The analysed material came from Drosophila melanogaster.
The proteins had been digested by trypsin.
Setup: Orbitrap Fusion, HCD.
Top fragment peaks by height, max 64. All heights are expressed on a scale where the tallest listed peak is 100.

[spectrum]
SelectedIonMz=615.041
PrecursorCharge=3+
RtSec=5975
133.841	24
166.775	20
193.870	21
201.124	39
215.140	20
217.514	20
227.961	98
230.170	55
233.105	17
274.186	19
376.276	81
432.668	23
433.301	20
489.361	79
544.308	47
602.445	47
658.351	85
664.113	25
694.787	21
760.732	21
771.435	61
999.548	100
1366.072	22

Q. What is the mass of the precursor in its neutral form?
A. 1842.101 Da, from (m/z − 1.00728) × 3.

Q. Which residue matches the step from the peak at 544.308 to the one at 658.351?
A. Subtraction gives 114.043, which matches the residue mass of asparagine (N) (114.043).

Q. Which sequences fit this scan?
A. (+229.16)-WQNLLDLELIK(+229.16)
Match confidence: very strong

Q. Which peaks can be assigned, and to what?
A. 230.170 cleaved tag | 376.276 y1 | 489.361 y2 | 544.308 b2 | 602.445 y3 | 658.351 b3 | 771.435 b4 | 999.548 b6

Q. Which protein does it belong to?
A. SD06427p (CG9799, Q960D6), residues 733 to 743 (not unique: other genes encoding it, 1).

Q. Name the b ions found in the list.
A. b2, b3, b4 and b6.

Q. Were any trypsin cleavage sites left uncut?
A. It has none.